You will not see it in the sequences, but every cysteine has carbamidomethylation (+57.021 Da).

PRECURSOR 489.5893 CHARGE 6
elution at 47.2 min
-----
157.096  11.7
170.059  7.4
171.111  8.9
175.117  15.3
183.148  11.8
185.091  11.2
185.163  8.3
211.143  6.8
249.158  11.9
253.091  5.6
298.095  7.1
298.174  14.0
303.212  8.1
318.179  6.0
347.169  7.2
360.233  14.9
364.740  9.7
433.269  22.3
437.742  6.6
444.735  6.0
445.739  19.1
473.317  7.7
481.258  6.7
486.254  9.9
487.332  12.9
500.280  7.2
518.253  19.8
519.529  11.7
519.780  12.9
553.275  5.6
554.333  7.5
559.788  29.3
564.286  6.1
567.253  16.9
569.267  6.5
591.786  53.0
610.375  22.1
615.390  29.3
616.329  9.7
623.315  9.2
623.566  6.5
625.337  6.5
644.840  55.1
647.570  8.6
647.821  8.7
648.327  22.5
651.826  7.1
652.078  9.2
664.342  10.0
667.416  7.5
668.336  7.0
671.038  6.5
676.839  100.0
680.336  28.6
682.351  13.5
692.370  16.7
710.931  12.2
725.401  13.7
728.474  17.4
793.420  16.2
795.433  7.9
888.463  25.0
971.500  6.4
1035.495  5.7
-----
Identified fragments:
- 175.117: y1
- 211.143: b2-NH3
- 303.212: y2
- 364.740: y6^2
- 433.269: y7^2
- 487.332: y4
- 554.333: y9^2
- 615.390: y5
- 667.416: y11^2
- 692.370: y18^3
- 710.931: y12^2
- 728.474: y6
Proposed peptide: VKTNYDHPSAM(ox)DHSLLLEHLQALKR
ID confidence: probable, 90%
Mods: oxidation on M11
Molecular formula: C128H206N38O39S
Calculated mass: 2931.5025 Da
Intensity explained: 18%
Backbone bonds with an ion: 10 of 24
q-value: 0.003
Order not fixed by the main ion series: V1-H7, P8-H13, L17-E18, A22-L23

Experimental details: Proteins were cut into peptides with trypsin. Precursors were fragmented using HCD; instrument: Orbitrap Fusion Lumos.